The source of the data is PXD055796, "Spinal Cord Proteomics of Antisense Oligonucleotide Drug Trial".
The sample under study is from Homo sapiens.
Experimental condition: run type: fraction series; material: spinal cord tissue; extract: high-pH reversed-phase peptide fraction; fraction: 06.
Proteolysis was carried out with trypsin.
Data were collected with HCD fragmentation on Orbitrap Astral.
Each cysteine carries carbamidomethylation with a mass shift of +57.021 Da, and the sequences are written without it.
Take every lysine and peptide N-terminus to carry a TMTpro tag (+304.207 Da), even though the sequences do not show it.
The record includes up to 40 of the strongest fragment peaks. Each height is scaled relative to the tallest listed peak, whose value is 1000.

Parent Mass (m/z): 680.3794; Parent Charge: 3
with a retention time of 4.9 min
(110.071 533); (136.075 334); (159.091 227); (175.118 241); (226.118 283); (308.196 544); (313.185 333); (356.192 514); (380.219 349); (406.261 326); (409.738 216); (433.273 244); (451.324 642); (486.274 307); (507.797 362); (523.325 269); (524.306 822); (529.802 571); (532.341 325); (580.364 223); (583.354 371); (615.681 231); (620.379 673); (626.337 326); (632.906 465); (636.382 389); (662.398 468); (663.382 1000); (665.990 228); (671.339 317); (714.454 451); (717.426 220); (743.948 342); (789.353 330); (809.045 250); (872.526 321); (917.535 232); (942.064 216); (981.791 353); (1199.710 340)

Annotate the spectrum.
- immonium H, 110.07
- immonium Y, 136.08
- immonium W, 159.09
- b1, 406.26
- y4(2+), 409.74
- y1, 451.32
- y2, 580.36
- y3, 717.43
- b5, 872.53

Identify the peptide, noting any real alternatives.
TPQQLWYTHEK (high, 99%)

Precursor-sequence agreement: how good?
m/z calculated: 680.3784. Resulting error: +1.5 ppm.

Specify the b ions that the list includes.
b1 and b5.

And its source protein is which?
Nucleolar transcription factor 1 (UBTF, P17480), residues 201 to 211.